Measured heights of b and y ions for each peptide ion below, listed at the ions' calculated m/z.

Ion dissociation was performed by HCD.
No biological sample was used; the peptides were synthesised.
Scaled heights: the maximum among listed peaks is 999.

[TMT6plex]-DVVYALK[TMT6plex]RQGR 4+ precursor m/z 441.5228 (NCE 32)
175.119 = 143 (y(1)), 345.197 = 285 (b(1)), 444.266 = 999 (b(2)), 473.631 = 428 (y(10) 3+), 529.343 = 143 (y(7) 2+)
530.324 = 143 (b(10) 3+), 543.334 = 714 (b(3)), 610.875 = 285 (y(8) 2+), 660.409 = 143 (y(9) 2+), 706.397 = 285 (b(4))
777.434 = 143 (b(5))

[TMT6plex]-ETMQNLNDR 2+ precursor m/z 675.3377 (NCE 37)
175.119 = 999 (y(1)), 290.146 = 70 (y(2)), 359.213 = 320 (b(1)), 404.189 = 60 (y(3)), 460.260 = 250 (b(2))
517.273 = 80 (y(4)), 591.301 = 330 (b(3)), 631.316 = 90 (y(5)), 719.360 = 370 (b(4)), 759.374 = 90 (y(6))
833.402 = 460 (b(5)), 890.415 = 120 (y(7)), 946.487 = 120 (b(6)), 991.463 = 310 (y(8)), 1060.529 = 60 (b(7))
1175.556 = 280 (b(8))

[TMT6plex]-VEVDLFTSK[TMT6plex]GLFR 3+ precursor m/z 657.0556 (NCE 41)
175.119 = 999 (y(1)), 322.187 = 80 (y(2)), 329.239 = 380 (b(1)), 425.279 = 80 (y(5) 2+), 458.281 = 320 (b(2))
492.293 = 200 (y(4)), 557.350 = 120 (b(3)), 592.853 = 80 (y(8) 2+), 649.395 = 450 (y(9) 2+), 672.377 = 829 (b(4))
706.909 = 70 (y(10) 2+), 739.437 = 80 (b(9) 2+), 756.443 = 130 (y(11) 2+), 767.948 = 260 (b(10) 2+), 785.461 = 240 (b(5))
820.964 = 140 (y(12) 2+), 824.490 = 120 (b(11) 2+), 849.551 = 90 (y(5)), 898.024 = 240 (b(12) 2+), 936.583 = 150 (y(6))
1033.577 = 60 (b(7)), 1037.630 = 110 (y(7))

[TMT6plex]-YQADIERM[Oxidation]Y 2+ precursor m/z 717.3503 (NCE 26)
182.081 = 20 (y(1)), 329.117 = 70 (y(2)), 393.234 = 180 (b(1)), 485.218 = 120 (y(3)), 521.292 = 120 (b(2))
553.296 = 440 (b(7) 2+), 592.329 = 60 (b(3)), 614.260 = 20 (y(4)), 626.813 = 140 (b(8) 2+), 707.356 = 999 (b(4))
727.344 = 440 (y(5)), 820.440 = 170 (b(5)), 842.371 = 30 (y(6)), 913.408 = 40 (y(7)), 949.483 = 210 (b(6))
1041.467 = 80 (y(8)), 1105.584 = 10 (b(7))

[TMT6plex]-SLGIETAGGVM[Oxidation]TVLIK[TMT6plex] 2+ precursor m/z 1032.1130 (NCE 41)
317.202 = 669 (b(1)), 376.276 = 999 (y(1)), 430.286 = 380 (b(2)), 487.308 = 929 (b(3)), 489.360 = 430 (y(2))
600.392 = 460 (b(4)), 602.444 = 400 (y(3)), 729.434 = 539 (b(5)), 830.482 = 280 (b(6)), 901.519 = 170 (b(7))
958.541 = 140 (b(8)), 1015.562 = 280 (b(9)), 1114.631 = 150 (b(10))

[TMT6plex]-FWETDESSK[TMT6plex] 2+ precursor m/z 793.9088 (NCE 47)
376.276 = 210 (y(1)), 377.239 = 999 (b(1)), 463.308 = 160 (y(2)), 550.340 = 180 (y(3)), 563.318 = 220 (b(2))
679.382 = 110 (y(4)), 692.361 = 190 (b(3)), 793.408 = 40 (b(4)), 794.409 = 70 (y(5)), 895.457 = 40 (y(6))
908.435 = 160 (b(5)), 1024.500 = 20 (y(7)), 1037.478 = 30 (b(6))

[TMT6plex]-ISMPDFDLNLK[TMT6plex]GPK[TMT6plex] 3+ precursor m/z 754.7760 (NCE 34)
343.254 = 509 (b(1)), 376.276 = 140 (y(1)), 430.286 = 290 (b(2)), 444.308 = 160 (y(4) 2+), 473.328 = 240 (y(2))
500.850 = 200 (y(5) 2+), 530.350 = 589 (y(3)), 557.871 = 180 (y(6) 2+), 561.327 = 480 (b(3)), 614.413 = 999 (y(7) 2+)
671.927 = 30 (y(8) 2+), 745.461 = 480 (y(9) 2+), 773.406 = 340 (b(5)), 802.974 = 20 (y(10) 2+), 851.501 = 330 (y(11) 2+)
866.989 = 170 (b(11) 2+), 887.608 = 140 (y(4)), 895.500 = 50 (b(12) 2+), 917.021 = 50 (y(12) 2+), 920.475 = 30 (b(6))
960.537 = 240 (y(13) 2+), 1000.692 = 30 (y(5)), 1035.502 = 240 (b(7)), 1114.735 = 20 (y(6)), 1262.629 = 20 (b(9))

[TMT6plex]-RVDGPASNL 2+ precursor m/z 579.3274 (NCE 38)
132.102 = 108 (y(1)), 246.145 = 189 (y(2)), 329.198 = 202 (b(4) 2+), 333.177 = 81 (y(3)), 377.724 = 283 (b(5) 2+)
386.271 = 175 (b(1)), 413.243 = 405 (b(6) 2+), 456.759 = 500 (b(7) 2+), 485.340 = 40 (b(2)), 501.267 = 67 (y(5))
513.780 = 945 (b(8) 2+), 558.288 = 175 (y(6)), 600.367 = 999 (b(3)), 657.388 = 121 (b(4)), 754.441 = 27 (b(5))
825.478 = 162 (b(6)), 912.510 = 121 (b(7)), 1026.553 = 81 (b(8))